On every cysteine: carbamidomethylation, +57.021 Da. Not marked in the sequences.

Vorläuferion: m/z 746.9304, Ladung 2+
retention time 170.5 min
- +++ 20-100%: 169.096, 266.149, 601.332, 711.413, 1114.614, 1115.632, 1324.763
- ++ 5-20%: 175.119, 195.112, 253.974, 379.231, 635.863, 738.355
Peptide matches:
#1 APPLPVGLFPSIER (probable, 90%)
PTMs: none
Chemical formula: C71H113N17O18
Theoretical neutral mass: 1491.8449 Da
Precursor error: +0.9 ppm
Backbone bonds with an ion: 6 of 13
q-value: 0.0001
Protein's organism: Pseudomonas aeruginosa
Neutral mass: 1491.846 Da
Assigned peaks:
- y1, 175.119
- y5, 601.332
- y10, 1114.614
- y12, 1324.763
- y13++, 711.413
- b2, 169.096
- b3, 266.149
- b4, 379.231
- internal-PP, 195.112

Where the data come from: Source organism: Pseudomonas aeruginosa PAO1. Proteins were proteolysed with trypsin. Source instrument: Q Exactive.